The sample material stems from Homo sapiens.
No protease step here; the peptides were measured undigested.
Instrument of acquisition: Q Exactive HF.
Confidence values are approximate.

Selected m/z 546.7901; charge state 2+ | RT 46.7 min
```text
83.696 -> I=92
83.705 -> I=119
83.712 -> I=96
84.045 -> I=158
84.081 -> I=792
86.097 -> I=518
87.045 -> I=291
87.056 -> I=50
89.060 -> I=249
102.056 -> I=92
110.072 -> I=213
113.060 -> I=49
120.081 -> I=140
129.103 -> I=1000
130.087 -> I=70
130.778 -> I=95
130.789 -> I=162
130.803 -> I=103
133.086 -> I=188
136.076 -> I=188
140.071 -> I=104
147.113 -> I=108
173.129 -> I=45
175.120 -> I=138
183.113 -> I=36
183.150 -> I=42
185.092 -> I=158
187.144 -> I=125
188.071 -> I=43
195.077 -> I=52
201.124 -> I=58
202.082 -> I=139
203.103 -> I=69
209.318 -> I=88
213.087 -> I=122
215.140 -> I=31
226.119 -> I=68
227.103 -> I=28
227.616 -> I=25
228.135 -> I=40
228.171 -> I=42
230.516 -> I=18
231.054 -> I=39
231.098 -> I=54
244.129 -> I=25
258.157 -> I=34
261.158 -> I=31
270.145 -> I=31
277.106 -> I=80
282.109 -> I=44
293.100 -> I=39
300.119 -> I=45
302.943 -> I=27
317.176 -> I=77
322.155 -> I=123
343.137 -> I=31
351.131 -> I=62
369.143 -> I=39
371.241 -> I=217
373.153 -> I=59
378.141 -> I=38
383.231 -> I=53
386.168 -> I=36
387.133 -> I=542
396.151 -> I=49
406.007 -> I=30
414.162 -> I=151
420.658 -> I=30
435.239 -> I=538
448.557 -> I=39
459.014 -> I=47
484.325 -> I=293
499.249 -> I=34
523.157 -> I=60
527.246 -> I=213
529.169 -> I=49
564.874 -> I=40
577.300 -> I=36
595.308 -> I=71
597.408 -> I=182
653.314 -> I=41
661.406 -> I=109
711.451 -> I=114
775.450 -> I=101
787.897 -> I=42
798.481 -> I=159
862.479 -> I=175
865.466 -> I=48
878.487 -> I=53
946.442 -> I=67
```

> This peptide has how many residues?
Number of residues: 9.

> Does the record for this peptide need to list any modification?
Affirmative: oxidation on M8.

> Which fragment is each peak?
84.045 = immonium E-H2O | 86.097 = immonium L/I | 87.056 = immonium N | 102.056 = a1 | 175.120 = y1 | 203.103 = a2 | 213.087 = b2-H2O | 231.098 = b2 | 258.157 = y2-CH4SO | 300.119 = b3-H2O | 322.155 = y2 | 371.241 = y3-CH4SO | 414.162 = b4-H2O | 435.239 = y3 | 484.325 = y4-CH4SO | 527.246 = b5-H2O | 597.408 = y5-CH4SO | 661.406 = y5 | 711.451 = y6-CH4SO | 775.450 = y6 | 798.481 = y7-CH4SO | 862.479 = y7

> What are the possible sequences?
ETSNLIIM[Oxidation]R, probability 99%

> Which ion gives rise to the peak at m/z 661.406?
The ion observed at m/z 661.406 is y5. It represents the last 5 residues (LIIMR), charge 1+.